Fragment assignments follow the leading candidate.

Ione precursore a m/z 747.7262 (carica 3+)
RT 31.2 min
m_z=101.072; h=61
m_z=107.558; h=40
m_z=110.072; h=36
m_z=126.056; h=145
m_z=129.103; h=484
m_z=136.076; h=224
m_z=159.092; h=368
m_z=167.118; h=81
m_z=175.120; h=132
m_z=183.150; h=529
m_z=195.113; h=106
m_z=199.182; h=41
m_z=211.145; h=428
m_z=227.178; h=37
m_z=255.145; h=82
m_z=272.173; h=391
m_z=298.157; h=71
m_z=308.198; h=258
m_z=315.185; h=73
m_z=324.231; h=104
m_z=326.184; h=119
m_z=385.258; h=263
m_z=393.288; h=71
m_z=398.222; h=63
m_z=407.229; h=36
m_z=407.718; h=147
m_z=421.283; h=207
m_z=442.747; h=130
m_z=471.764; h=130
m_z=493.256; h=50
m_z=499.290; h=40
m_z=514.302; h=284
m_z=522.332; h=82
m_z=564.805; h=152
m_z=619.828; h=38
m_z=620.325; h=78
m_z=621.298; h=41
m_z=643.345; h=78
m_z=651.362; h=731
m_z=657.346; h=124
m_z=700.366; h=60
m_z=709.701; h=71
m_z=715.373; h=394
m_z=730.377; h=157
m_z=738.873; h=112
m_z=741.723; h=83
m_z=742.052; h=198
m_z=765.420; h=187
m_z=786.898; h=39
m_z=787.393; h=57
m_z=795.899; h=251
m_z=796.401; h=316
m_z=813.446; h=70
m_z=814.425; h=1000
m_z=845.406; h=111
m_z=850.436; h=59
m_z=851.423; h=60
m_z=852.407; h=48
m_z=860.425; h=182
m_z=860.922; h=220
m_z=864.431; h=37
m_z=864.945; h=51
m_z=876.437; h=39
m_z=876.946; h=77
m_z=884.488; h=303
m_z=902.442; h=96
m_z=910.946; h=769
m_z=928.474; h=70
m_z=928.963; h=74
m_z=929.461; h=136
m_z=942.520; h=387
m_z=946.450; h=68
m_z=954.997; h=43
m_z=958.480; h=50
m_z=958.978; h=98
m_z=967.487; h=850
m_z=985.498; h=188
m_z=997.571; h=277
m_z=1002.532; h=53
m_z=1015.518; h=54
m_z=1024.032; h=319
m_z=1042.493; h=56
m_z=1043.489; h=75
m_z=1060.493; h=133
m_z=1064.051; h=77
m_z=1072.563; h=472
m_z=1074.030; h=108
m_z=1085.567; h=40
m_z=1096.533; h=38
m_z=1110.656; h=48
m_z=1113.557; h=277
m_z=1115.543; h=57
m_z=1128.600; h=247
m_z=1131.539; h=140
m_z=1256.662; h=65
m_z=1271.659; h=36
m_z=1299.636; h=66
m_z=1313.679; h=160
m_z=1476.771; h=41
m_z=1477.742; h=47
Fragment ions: b8 at 884.488 | b9 at 997.571 | prec-NH3+++ at 742.052 | y6 at 730.377 | y10 at 1131.539 | y9 at 1060.493 | y1 at 175.120 | b8++ at 442.747 | y7 at 845.406 | prec-H2O+++ at 741.723 | y5 at 643.345 | b7 at 813.446 | y8 at 946.450 | b7-H2O++ at 398.222 | b6 at 700.366 | y9-H2O at 1042.493 | b10 at 1110.656 | b9++ at 499.290 | b7++ at 407.229
Ranking:
#1 RLEAETLALLANTDSPEEIR [high]
Mods: none
Chemical formula: C95H161N27O35
Error: -3.6 ppm
Explained intensity: 13%
Backbone bonds with an ion: 11 of 19
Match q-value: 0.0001
Source protein: Phenylalanine--tRNA ligase alpha subunit (pheS, A0A8S0WVZ3)
Position in protein: 10-29
Species: Acididesulfobacillus acetoxydans

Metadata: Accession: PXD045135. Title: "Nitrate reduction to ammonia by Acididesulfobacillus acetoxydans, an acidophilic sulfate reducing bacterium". The material is from Acididesulfobacillus acetoxydans. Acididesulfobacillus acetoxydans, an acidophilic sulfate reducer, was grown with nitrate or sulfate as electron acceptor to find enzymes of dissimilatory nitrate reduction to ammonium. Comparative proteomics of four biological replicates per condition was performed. The sample: strain: DSM 29876; material: cells; medium: anoxic basal medium with glycerol and yeast extract; time: mid-exponential phase; treatment: nitrate as electron acceptor (20 mM nitrate). Enzymatic digestion was performed using trypsin. Recorded with HCD fragmentation (instrument: Orbitrap Exploris 480).